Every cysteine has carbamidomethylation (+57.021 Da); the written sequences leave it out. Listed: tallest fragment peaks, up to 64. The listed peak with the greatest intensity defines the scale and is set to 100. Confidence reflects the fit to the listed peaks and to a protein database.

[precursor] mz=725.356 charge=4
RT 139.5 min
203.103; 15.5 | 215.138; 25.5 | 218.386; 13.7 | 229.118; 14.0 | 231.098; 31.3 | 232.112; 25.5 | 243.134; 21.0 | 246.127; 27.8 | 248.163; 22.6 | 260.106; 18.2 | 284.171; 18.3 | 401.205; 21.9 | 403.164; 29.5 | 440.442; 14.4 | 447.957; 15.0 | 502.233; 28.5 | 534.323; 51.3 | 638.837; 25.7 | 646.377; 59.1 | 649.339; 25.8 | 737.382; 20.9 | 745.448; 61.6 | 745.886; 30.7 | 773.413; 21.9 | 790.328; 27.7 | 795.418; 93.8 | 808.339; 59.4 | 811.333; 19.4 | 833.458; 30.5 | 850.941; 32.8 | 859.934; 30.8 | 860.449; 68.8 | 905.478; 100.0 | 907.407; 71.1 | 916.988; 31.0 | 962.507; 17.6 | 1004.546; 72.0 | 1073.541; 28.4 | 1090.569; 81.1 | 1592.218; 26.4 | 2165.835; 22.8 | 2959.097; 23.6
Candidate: TEYGDLEVCIEVVDSVQEAIDHIHK
Match confidence: confident
PTMs: only the fixed ones; Backbone bonds with an ion: 13 of 24; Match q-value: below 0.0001; Species: Mus musculus; Precursor neutral mass: 2897.395 Da; Order not fixed by the main ion series: T1-E2, Y3-E7, C9-I10, V13-D14, S15-V16, A19-I20, H22-I23, H24-K25
Marked peaks:
y_2: 284.171
y_4: 534.323
y_5: 649.339
y_7: 833.458
y_8: 962.507
y_9: 1090.569
y_11 2+: 638.837
y_13 2+: 745.886
y_14 2+: 795.418
y_15 2+: 859.934
b_2: 231.098
b_7: 808.339
b_8: 907.407
y_9-NH3: 1073.541
y_15-H2O 2+: 850.941
b_7-H2O: 790.328
a_2: 203.103
internal DL: 229.118
internal VC-CO: 232.112
internal LE: 243.134
internal VC: 260.106
internal VVDS: 401.205
internal CIE: 403.164
internal LEVC: 502.233
Another precursor seems to contribute: TLTSCFLSCVVCVEGIVTK (3+), giving b_2 215.138, y_2 248.163, y_6 646.377, y_7 745.448, y_8 905.478, y_9 1004.546

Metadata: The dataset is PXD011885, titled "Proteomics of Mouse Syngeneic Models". Sample species: Mus musculus. The sample was digested using trypsin. Spectra from Q Exactive, fragmentation method HCD.